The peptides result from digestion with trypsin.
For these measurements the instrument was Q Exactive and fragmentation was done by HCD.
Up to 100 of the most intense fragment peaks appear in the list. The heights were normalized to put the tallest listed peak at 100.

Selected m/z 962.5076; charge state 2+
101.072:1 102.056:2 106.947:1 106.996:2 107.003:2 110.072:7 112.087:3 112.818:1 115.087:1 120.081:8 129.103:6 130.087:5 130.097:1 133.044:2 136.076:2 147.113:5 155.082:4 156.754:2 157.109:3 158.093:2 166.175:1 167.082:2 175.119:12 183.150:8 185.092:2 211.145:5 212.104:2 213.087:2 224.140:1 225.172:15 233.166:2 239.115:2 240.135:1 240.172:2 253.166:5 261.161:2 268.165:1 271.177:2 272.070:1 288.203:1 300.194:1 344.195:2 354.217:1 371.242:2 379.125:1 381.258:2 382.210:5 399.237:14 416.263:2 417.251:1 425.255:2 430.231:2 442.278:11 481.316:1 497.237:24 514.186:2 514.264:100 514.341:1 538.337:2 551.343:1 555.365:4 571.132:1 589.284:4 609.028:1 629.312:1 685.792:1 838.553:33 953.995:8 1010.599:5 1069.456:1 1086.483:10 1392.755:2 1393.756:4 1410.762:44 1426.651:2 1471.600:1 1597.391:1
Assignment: RLEDPSSEGDGILGPIIR
Confidence: 90%
Not ruled out: none in contention
Mods: none
Precursor mass error: -2.9 ppm
Share of listed intensity explained: 72%
Observed mass: 1923.001 Da
Order not fixed by the main ion series: R1-E3, P5-E8, G9-D10, G11-L13, G14-I16
Fragment ions:
- imm E, 102.056
- imm R-NH3, 112.087
- GP internal, 155.082
- y1-H2O, 157.109
- y1-NH3, 158.093
- PS-H2O internal, 167.082
- y1, 175.119
- PI-CO internal, 183.150
- PS internal, 185.092
- PI internal, 211.145
- DP internal, 213.087
- b2-NH3, 253.166
- LGP internal, 268.165
- y2-NH3, 271.177
- y2, 288.203
- a3, 371.242
- b3-NH3, 382.210
- b3, 399.237
- y4-NH3, 481.316
- b4-NH3, 497.237
- b4, 514.264
- y5-NH3, 538.337
- y5, 555.365
- y8, 838.553
- p-NH3++, 953.995
- y10, 1010.599
- b10-NH3, 1069.456
- b10, 1086.483
- y14-H2O, 1392.755
- y14, 1410.762